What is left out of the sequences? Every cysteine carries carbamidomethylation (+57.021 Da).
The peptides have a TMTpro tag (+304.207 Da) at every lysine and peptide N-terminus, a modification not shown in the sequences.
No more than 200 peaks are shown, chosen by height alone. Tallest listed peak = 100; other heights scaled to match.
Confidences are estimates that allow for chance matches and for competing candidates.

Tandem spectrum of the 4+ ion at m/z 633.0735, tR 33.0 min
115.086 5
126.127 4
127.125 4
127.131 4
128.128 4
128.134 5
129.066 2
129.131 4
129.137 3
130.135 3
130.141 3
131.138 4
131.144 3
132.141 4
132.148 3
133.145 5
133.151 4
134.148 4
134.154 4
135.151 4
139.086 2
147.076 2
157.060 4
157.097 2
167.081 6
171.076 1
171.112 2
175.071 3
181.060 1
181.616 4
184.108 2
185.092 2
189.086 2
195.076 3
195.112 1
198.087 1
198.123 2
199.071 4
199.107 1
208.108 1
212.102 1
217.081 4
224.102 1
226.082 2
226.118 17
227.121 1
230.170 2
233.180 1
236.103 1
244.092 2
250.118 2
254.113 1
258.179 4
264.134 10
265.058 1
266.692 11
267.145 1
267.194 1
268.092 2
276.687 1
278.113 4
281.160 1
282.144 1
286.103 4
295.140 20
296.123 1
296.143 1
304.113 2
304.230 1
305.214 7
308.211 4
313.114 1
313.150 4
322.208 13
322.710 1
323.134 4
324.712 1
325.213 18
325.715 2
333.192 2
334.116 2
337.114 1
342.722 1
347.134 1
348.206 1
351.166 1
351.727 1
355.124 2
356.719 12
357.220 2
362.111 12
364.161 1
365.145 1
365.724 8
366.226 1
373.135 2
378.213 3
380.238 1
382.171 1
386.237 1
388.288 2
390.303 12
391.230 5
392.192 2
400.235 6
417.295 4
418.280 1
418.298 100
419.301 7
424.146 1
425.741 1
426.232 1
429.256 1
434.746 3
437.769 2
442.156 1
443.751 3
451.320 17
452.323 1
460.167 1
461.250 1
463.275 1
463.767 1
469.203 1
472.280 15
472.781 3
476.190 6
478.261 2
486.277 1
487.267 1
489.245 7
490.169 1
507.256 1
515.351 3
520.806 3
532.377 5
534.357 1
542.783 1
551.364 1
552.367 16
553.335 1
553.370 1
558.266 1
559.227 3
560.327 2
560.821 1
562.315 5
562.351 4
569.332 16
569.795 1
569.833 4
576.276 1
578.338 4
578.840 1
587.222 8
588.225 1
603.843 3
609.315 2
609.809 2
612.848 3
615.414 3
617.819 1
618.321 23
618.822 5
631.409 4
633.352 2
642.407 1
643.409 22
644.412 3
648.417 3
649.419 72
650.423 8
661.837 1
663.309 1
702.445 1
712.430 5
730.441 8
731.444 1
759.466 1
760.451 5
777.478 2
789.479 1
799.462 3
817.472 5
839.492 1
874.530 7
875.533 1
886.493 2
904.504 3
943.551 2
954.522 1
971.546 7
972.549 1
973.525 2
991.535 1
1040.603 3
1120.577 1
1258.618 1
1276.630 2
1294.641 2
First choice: LPQSSSSESSPPS(+79.97)PQPTK
Estimated confidence: 0.99
Molecular formula: C93[13C]14H176N23[15N]4O40P
Calculated monoisotopic mass: 2528.2657 Da
Mass error: -0.3 ppm
Intensity explained: 73%
Backbone bonds with an ion: 16 of 17
Species: Homo sapiens
Neutral mass: 2528.265 Da
Order taken from the database: P12-S13
Fragment annotation: y1 451.320, y2 552.367, y2++ 276.687, y3 649.419, y3++ 325.213, y4 777.478, y5 874.530, y5++ 437.769, y7++ 569.795, y8++ 618.321, y9++ 661.837, b1 418.298, b2 515.351, b3 643.409, b4 730.441, b5 817.472, b6 904.504, b7 991.535, b8 1120.577, b10 1294.641, y2-H2O 534.357, y3-H2O 631.409, y4-H2O 759.466, y4-NH3 760.451, y4-H2O++ 380.238, y5-NH3++ 429.256, y6-H3PO4 943.551, y6-H3PO4++ 472.280, y7-H3PO4 1040.603, y7-H3PO4++ 520.806, y8-H3PO4++ 569.332, y8-H2O++ 609.315, y8-NH3++ 609.809, y9-H3PO4++ 612.848, b4-H2O 712.430, b5-H2O 799.462, b6-H2O 886.493, b7-H2O 973.525, b10-H2O 1276.630, a1 390.303, a3 615.414, a4 702.445, a5 789.479, internal SS-CO 147.076, internal SS-H2O 157.060, internal SP-CO 157.097, internal SP-H2O 167.081, internal PT-CO 171.112, internal SS 175.071, internal SP 185.092, internal SE-CO 189.086, internal PP 195.112, internal PQ-CO 198.123, internal SE-H2O 199.071, internal PT 199.107, internal SE 217.081, internal PQ 226.118, internal SPP-H2O 264.134, internal PS(+79.97) 265.058, internal SPP 282.144, internal SSE-H2O 286.103, internal PQS-H2O 295.140, internal SSE 304.113, internal PQS 313.150, internal PPS(+79.97) 362.111, internal PS(+79.97)PQ 490.169, internal PPS(+79.97)PQ 587.222, tag ion 305.214, tag reporter 126.127, tag reporter 127.125, tag reporter 127.131, tag reporter 128.128, tag reporter 128.134, tag reporter 129.131, tag reporter 129.137, tag reporter 130.135, tag reporter 130.141, tag reporter 131.138, tag reporter 131.144, tag reporter 132.141, tag reporter 132.148, tag reporter 133.145, tag reporter 133.151, tag reporter 134.148, tag reporter 134.154, tag reporter 135.151, internal PQ iso1 227.121, internal PQS-H2O iso1 296.143, y3++ iso1 325.715, b1 iso1 419.301, y1 iso1 452.323, y6-H3PO4++ iso1 472.781, y2 iso1 553.370, y8-H3PO4++ iso1 569.833, internal PPS(+79.97)PQ iso1 588.225, y8++ iso1 618.822, b3 iso1 644.412, y3 iso1 650.423, b4 iso1 731.444, y5 iso1 875.533

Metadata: The sample was taken from Homo sapiens. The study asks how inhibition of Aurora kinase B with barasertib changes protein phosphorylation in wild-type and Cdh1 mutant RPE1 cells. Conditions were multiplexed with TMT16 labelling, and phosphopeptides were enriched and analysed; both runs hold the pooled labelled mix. Recorded for this sample: strain: RPE1; material: cells; tmt mix: wild type and Cdh1 mutant, barasertib and untreated. enzyme=trypsin. The measurements used Orbitrap Eclipse as the mass spectrometer and HCD for fragmentation.